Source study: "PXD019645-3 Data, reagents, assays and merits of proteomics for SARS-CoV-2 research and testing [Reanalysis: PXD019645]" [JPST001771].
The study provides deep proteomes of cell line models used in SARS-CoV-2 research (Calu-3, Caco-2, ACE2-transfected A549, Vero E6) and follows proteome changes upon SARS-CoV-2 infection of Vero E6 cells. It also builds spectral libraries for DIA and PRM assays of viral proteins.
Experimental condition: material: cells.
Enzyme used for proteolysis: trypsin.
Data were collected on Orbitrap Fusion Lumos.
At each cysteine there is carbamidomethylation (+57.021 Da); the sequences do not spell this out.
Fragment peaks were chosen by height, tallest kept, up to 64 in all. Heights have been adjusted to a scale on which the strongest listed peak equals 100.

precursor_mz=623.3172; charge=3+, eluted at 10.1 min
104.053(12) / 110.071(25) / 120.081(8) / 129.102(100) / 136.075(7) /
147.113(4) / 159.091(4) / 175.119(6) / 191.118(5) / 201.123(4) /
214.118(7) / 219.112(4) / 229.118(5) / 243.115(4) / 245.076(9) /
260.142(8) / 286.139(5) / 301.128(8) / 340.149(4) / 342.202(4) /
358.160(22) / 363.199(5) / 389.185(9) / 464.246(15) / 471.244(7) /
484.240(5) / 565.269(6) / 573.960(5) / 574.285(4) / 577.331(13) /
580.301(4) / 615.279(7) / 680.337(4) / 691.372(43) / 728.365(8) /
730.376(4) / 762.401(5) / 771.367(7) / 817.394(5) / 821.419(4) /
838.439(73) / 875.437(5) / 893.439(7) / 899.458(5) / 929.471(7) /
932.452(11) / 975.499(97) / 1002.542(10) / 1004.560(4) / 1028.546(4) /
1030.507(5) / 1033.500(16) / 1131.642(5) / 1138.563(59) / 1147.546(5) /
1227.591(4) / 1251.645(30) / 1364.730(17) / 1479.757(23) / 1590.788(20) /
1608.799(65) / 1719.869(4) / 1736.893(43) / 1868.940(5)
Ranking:
  MKEDILYHFNLTTSR 99%
Elemental formula: C83H130N22O25S | Monoisotopic mass: 1866.9298 Da | Precursor error: -0.0 ppm | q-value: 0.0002
Annotation: 175.119 y(1)+, 363.199 y(3)+, 464.246 y(4)+, 577.331 y(5)+, 691.372 y(6)+, 838.439 y(7)+, 975.499 y(8)+, 1138.563 y(9)+, 1251.645 y(10)+, 1364.730 y(11)+, 1479.757 y(12)+, 1608.799 y(13)+, 1736.893 y(14)+, 260.142 b(2)+, 389.185 b(3)+, 730.376 b(6)+, 893.439 b(7)+, 1030.507 b(8)+, 821.419 y(7)-NH3+, 1590.788 y(13)-H2O+, 1719.869 y(14)-NH3+, 243.115 b(2)-NH3+, 875.437 b(7)-H2O+, 201.123 int DI-CO, 229.118 int DI, 245.076 int ED, 301.128 int YH, 340.149 int EDI-H2O, 342.202 int DIL, 358.160 int EDI, 471.244 int EDIL, 104.053 imm(M), 110.071 imm(H), 120.081 imm(F), 136.075 imm(Y)